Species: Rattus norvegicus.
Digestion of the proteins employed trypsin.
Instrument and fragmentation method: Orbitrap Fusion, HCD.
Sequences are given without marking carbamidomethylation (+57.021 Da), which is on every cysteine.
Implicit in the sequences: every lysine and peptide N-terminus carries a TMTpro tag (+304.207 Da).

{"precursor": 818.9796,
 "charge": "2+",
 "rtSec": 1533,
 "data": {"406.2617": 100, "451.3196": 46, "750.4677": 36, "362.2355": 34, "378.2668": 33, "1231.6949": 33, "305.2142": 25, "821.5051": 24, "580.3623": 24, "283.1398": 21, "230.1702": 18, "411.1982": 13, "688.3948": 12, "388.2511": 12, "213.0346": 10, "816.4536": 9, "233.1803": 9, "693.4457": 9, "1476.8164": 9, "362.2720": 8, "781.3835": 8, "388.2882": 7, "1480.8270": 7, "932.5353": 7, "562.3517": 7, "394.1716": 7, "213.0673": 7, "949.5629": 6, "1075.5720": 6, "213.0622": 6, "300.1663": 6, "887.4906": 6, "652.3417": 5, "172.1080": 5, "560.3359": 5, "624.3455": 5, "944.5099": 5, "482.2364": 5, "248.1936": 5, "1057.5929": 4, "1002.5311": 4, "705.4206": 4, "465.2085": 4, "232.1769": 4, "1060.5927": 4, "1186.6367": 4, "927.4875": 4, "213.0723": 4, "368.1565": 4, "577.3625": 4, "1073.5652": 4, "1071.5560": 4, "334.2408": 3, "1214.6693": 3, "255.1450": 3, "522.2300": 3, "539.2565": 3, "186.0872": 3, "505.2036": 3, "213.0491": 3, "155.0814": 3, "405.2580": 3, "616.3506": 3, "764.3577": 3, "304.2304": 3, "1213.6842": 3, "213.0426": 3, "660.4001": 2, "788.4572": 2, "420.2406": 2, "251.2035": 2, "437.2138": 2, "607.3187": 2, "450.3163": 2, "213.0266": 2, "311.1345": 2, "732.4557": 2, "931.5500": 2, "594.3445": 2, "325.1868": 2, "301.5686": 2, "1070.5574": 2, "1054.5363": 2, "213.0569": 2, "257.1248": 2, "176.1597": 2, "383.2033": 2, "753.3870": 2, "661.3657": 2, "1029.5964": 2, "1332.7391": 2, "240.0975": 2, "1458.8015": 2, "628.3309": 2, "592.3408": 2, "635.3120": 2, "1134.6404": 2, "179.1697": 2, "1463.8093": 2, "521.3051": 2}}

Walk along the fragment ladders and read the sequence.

Precursor neutral mass is 1635.945 Da (m/z 818.9796, charge state 2+).

y series from the C-terminal end, starting value H2O + H+ (19.018):
y1 451.3196: +432.3018 = K(+304.21)
y2 580.3623: +129.0427 = E
y3 693.4457: +113.0834 = L/I
y4 750.4677: +57.0220 = G
y5 821.5051: +71.0374 = A
y6 949.5629: +128.0578 = Q
y8 1134.6404: +185.0775 = a gap that may be A + N, or G + Q (this step gives no order)
y9 1231.6949: +97.0545 = P
From the last y ion to the whole peptide (MH+): 405.26 = T with the terminal +304.21

The b ladder begins at 1.007 (a proton) and is read from the N-terminus:
b1 406.2617: +405.2544 = T with the terminal +304.21
b3 560.3359: +154.0742 = a gap that may be G + P (this step gives no order)
b4 688.3948: +128.0589 = Q
b5 816.4536: +128.0588 = Q
b6 887.4906: +71.0370 = A
b7 944.5099: +57.0193 = G
b8 1057.5929: +113.0830 = L/I
b9 1186.6367: +129.0438 = E
Between the last b ion and the whole peptide (MH+ - H2O): 432.30 = K(+304.21)

Between the cleavages of b 560.3359 and y 1134.6404, by the precursor mass: 57.02 = G

TPGQQAGLEK matches; calculated mass 1635.944 Da. The masses do not tell L from I, so that choice is not read from the ladders.

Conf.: 99%
Identified fragments: 451.3196 (y1+) | 580.3623 (y2+) | 693.4457 (y3+) | 750.4677 (y4+) | 821.5051 (y5+) | 949.5629 (y6+) | 1134.6404 (y8+) | 1231.6949 (y9+) | 616.3506 (y9++) | 406.2617 (b1+) | 560.3359 (b3+) | 688.3948 (b4+) | 816.4536 (b5+) | 887.4906 (b6+) | 944.5099 (b7+) | 1057.5929 (b8+) | 1186.6367 (b9+) | 562.3517 (y2-H2O+) | 732.4557 (y4-H2O+) | 931.5500 (y6-H2O+) | 932.5353 (y6-NH3+) | 1060.5927 (y7-NH3+) | 1213.6842 (y9-H2O+) | 1214.6693 (y9-NH3+) | 927.4875 (b7-NH3+) | 378.2668 (a1+) | 660.4001 (a4+) | 788.4572 (a5+) | 1029.5964 (a8+) | 155.0814 (int(PG)) | 186.0872 (int(GQ)) | 257.1248 (int(QQ)) | 283.1398 (int(PGQ)) | 411.1982 (int(PGQQ)) | 482.2364 (int(PGQQA)) | 539.2565 (int(PGQQAG)) | 305.2142 (whole tag)